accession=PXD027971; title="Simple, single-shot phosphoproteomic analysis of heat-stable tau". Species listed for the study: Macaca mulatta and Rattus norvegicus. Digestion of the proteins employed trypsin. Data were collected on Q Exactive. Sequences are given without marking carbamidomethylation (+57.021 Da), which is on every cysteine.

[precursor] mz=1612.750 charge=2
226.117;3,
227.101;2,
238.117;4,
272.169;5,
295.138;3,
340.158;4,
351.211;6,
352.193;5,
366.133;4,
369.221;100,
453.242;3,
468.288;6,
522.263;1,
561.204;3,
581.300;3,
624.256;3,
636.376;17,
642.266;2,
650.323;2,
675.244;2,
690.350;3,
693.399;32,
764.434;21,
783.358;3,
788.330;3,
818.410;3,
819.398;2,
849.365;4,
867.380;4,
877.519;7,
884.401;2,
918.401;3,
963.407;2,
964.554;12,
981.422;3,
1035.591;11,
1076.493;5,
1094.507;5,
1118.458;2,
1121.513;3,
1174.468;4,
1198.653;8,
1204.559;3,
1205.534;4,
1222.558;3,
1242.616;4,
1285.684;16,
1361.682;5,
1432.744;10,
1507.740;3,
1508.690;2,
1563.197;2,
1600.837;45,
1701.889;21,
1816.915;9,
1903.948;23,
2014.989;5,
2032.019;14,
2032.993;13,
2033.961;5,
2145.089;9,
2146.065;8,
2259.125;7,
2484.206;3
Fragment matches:
mz,ion
226.117,PQ internal
272.169,y2
340.158,PQN internal
351.211,y3-H2O
352.193,y3-NH3
369.221,y3
453.242,PQNL internal
468.288,y4
561.204,PAS(ph)PQ internal
581.300,PQNLQ internal
636.376,y6
642.266,b7-H3PO4
675.244,PAS(ph)PQN internal
693.399,y7
764.434,y8
867.380,b9-H3PO4
877.519,y9
964.554,y10
981.422,b10-H3PO4
1035.591,y11
1094.507,b11-H3PO4
1174.468,b11-H2O
1198.653,y12
1222.558,b12-H3PO4
1242.616,y24²⁺
1285.684,y13
1432.744,y14
1600.837,y16
1701.889,y17
1816.915,y18
1903.948,y19
2014.989,y20-NH3
2032.019,y20
2145.089,y21
2259.125,y22
2484.206,y24
Candidate sequences:
1) ETSSPAS(ph)PQNLQSDTPAFSYASLAGPAVPPR selected as M+1, probability 40%
2) ETSS(ph)PASPQNLQSDTPAFSYASLAGPAVPPR selected as M+1, probability 40%
3) ETS(ph)SPASPQNLQSDTPAFSYASLAGPAVPPR selected as M+1, probability 15%
These differ only in where the modification sits.